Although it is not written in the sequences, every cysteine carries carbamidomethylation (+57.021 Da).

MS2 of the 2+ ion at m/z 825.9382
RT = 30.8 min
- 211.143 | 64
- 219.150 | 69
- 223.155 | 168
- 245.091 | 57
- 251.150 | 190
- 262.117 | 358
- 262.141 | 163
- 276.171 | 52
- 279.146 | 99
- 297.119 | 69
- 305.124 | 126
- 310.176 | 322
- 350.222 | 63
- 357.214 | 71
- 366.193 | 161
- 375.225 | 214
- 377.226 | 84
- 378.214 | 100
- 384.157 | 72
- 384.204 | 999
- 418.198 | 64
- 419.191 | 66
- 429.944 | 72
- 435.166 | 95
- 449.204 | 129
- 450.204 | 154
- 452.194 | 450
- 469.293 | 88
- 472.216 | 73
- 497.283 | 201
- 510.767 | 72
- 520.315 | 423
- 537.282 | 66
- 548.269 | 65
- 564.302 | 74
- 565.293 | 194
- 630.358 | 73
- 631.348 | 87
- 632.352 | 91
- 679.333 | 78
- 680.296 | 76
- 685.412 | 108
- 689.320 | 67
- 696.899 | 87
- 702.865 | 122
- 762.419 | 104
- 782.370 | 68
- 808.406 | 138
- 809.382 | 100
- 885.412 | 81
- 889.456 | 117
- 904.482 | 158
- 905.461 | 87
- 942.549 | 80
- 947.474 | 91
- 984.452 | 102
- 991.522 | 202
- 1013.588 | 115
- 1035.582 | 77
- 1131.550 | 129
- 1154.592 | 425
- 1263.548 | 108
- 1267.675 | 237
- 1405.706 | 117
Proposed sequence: FVHLYSAANQPIYK
Assignment confidence: 99%
Modifications: none
Formula: C79H115N19O20
Mass error: +3.2 ppm
Explained intensity: 47%
Bond coverage: 8 of 13
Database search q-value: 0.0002
Source protein: Carboxylic ester hydrolase (LOC113510373, A0A6J1W9F9)
Position in protein: 427-440
Protein's organism: Galleria mellonella
Labelled peaks: 211.143: PI internal | 219.150: a2 | 223.155: HL-CO internal | 251.150: HL internal | 310.176: y2 | 350.222: VHL internal | 366.193: b3-H2O | 384.204: b3 | 469.293: a4 | 497.283: b4 | 520.315: y4 | 631.348: y5-NH3 | 702.865: y12++ | 762.419: y6 | 889.456: b8 | 904.482: y8 | 991.522: y9 | 1131.550: b10 | 1154.592: y10 | 1267.675: y11

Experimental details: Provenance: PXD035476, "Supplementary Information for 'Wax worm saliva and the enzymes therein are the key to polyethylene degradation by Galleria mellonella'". The sample was taken from Galleria mellonella. Digestion enzyme: trypsin. Spectra from Q Exactive HF.